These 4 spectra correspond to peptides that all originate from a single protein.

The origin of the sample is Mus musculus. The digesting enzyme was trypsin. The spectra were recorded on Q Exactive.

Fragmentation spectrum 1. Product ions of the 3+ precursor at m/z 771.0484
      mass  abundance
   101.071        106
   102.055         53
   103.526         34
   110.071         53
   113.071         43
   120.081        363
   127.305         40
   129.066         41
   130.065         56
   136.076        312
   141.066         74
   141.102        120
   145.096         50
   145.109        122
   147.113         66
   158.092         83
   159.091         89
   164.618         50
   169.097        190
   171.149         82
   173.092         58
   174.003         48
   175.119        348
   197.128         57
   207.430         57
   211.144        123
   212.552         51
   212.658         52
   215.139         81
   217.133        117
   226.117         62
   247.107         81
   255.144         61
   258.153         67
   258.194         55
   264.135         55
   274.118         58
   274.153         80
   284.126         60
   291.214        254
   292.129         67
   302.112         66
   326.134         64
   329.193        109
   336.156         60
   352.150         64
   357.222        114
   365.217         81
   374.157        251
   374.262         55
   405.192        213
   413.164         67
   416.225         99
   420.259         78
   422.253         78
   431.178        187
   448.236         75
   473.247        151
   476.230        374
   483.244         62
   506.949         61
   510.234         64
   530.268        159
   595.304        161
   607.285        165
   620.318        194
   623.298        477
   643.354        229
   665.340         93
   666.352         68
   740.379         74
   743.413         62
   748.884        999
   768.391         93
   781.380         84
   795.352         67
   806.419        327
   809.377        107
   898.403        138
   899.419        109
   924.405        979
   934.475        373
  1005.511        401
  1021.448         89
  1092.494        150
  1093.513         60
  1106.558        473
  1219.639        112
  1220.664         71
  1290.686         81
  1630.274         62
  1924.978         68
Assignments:
175.119	y_1 +R
329.193	y_3 +GP
416.225	y_4 +S
530.268	y_5 +N
643.354	y_6 +L
806.419	y_7 +Y
934.475	y_8 +Q
1005.511	y_9 +A
1106.558	y_10 +T
1219.639	y_11 +I
1290.686	y_12 +A
274.153	b_1 +(itraq4)-E
405.192	b_2 +M
476.230	b_3 +A
623.298	b_4 +F
809.377	b_5 +W
924.405	b_6 +D
1021.448	b_7 +P
1092.494	b_8 +A
158.092	y_1-17
255.144	y_2-17
448.236	a_3
595.304	a_4
781.380	a_5
141.102	int(PA-28)
145.096	int(TA-28)
169.097	int(PA)
173.092	int(TA)
197.128	int(IT-18)
215.139	int(IT)
264.135	int(QY-28)
274.118	int(WD-28)
284.126	int(DPA)
292.129	int(QY)
302.112	int(WD)
101.071	Q immonium
102.055	E immonium
120.081	F immonium
136.076	Y immonium
159.091	W immonium
145.109	intact tag
Match: (itraq4)-EMAFWDPAITAQYLNSGPR
Est. probability: 99%
Not ruled out: none

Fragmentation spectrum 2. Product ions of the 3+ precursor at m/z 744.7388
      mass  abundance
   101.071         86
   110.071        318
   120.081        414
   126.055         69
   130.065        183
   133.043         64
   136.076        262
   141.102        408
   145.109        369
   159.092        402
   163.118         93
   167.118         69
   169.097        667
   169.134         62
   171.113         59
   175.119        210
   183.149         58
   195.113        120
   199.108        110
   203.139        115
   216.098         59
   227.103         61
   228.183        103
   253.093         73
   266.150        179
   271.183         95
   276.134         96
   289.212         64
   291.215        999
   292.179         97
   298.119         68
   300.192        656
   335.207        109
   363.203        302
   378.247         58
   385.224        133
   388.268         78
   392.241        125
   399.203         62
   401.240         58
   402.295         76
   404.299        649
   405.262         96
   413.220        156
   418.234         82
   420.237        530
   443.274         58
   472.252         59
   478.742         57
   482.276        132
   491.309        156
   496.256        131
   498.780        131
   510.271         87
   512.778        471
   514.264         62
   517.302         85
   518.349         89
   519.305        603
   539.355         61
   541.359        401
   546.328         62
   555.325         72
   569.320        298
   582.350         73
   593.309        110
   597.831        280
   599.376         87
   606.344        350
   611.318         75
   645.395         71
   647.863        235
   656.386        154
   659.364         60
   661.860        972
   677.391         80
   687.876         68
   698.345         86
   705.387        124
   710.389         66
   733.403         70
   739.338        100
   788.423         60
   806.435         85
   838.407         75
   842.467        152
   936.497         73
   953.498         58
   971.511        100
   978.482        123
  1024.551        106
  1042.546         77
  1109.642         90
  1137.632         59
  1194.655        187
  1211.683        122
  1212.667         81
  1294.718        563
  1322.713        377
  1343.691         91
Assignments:
203.139	y_2 +AL
300.192	y_3 +P
401.240	y_4 +T
443.274	b_3 +(itraq4)-GLQ
599.376	b_4 +R
1024.551	b_8
512.778	b_8(2+)
1137.632	b_9 +I
569.320	b_9(2+)
1194.655	b_10 +G
597.831	b_10(2+)
1322.713	b_11 +Q
661.860	b_11(2+)
710.389	b_12(2+) +P
582.350	b_4-17
1042.546	b_19-17(2+)
1109.642	a_9
1294.718	a_11
266.150	int(PPA)
363.203	int(PPPA)
413.220	int(PPAF)
510.271	int(PPPAF)
514.264	int(PPAFT)
611.318	int(PPPAFT)
101.071	Q immonium
120.081	F immonium
133.043	C(cam) immonium
145.109	intact tag
Match: (itraq4)-GLQRPC(cam)PAIGQPPPAFTPAL
Est. probability: 99%
Not ruled out: none

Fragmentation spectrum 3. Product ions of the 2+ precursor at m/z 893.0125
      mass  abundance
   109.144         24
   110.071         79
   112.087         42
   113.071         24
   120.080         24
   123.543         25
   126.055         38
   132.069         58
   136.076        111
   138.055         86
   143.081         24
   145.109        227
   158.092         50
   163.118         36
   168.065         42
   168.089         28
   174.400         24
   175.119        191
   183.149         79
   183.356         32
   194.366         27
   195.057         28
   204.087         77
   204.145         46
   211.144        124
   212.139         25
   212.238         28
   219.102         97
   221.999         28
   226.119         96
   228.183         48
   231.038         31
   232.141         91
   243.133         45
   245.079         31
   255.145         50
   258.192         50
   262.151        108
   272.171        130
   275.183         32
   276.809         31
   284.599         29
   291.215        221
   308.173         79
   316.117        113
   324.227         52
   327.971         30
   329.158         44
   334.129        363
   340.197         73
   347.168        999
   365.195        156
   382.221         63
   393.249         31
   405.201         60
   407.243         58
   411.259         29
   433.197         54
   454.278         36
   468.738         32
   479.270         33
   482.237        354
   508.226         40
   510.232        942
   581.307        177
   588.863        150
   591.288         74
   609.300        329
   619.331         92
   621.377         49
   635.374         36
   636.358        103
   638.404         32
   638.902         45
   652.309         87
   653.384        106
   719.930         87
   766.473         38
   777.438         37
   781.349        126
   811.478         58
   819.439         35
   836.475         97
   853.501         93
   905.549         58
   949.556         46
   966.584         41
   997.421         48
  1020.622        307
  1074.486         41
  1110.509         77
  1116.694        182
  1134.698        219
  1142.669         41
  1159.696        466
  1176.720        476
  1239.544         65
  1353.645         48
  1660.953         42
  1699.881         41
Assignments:
175.119	y_1 +R
272.171	y_2 +P
653.384	y_5 +PQR
766.473	y_6 +L
853.501	y_7 +S
966.584	y_8 +L
1176.720	y_10 +PL
588.863	y_10(2+)
638.404	y_11(2+) +V
719.930	y_12(2+) +Y
777.438	y_13(2+) +D
232.141	b_1 +(itraq4)-S
347.168	b_2 +D
510.232	b_3 +Y
609.300	b_4 +V
819.439	b_6 +PL
158.092	y_1-17
255.145	y_2-17
636.358	y_5-17
836.475	y_7-17
949.556	y_8-17
1159.696	y_10-17
329.158	b_2-18
591.288	b_4-18
204.145	a_1
482.237	a_3
581.307	a_4
183.149	int(PL-28)
211.144	int(PL)
226.119	int(PQ)
324.227	int(PLL)
382.221	int(PQR)
411.259	int(PLLS)
479.270	int(PQRP)
112.087	R-17 immonium
136.076	Y immonium
145.109	intact tag
638.902	y_11(2+) 13C
Match: (itraq4)-SDYVPLLSLPQRPR
Est. probability: 99%
Not ruled out: none

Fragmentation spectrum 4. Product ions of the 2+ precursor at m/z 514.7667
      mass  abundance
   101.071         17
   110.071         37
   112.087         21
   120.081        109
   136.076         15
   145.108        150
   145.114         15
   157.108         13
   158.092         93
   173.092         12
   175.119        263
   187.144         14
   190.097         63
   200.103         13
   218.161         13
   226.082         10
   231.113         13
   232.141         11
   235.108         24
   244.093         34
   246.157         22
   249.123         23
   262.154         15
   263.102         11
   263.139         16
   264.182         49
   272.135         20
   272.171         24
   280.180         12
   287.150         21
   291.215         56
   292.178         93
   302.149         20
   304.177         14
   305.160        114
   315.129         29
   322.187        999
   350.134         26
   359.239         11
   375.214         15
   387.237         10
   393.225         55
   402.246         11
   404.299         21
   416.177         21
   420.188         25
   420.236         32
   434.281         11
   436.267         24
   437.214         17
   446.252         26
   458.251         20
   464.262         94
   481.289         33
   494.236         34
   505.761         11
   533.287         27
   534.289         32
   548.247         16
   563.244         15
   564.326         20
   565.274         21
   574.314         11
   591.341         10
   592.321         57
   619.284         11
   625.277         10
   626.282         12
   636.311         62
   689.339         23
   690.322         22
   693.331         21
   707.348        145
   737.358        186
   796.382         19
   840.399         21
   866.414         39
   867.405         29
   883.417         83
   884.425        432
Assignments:
175.119	y_1 +R
322.187	y_2 +F
437.214	y_3 +D
565.274	y_4 +Q
636.311	y_5 +A
737.358	y_6 +T
292.178	b_1 +(itraq4)-F
393.225	b_2 +T
464.262	b_3 +A
592.321	b_4 +Q
707.348	b_5 +D
157.108	y_1-18
158.092	y_1-17
304.177	y_2-18
305.160	y_2-17
420.188	y_3-17
548.247	y_4-17
619.284	y_5-17
375.214	b_2-18
446.252	b_3-18
574.314	b_4-18
689.339	b_5-18
690.322	b_5-17
264.182	a_1
436.267	a_3
564.326	a_4
505.761	p-18(2+)
173.092	int(TA)
200.103	int(AQ)
235.108	int(DF-28)
244.093	int(QD)
263.102	int(DF)
315.129	int(AQD)
416.177	int(TAQD)
101.071	Q immonium
112.087	R-17 immonium
120.081	F immonium
145.108	intact tag
Match: (itraq4)-FTAQDFR
Est. probability: 99%
Not ruled out: none

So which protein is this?
Tektin bundle-interacting protein 1 (Tektip1, A6H6Q4).

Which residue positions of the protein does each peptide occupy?
EMAFWDPAITAQYLNSGPR (115-133), SDYVPLLSLPQRPR (164-177), FTAQDFR (178-184), GLQRPCPAIGQPPPAFTPAL (187-206).

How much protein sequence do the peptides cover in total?
They account for 60 of the protein's 206 residues (29%).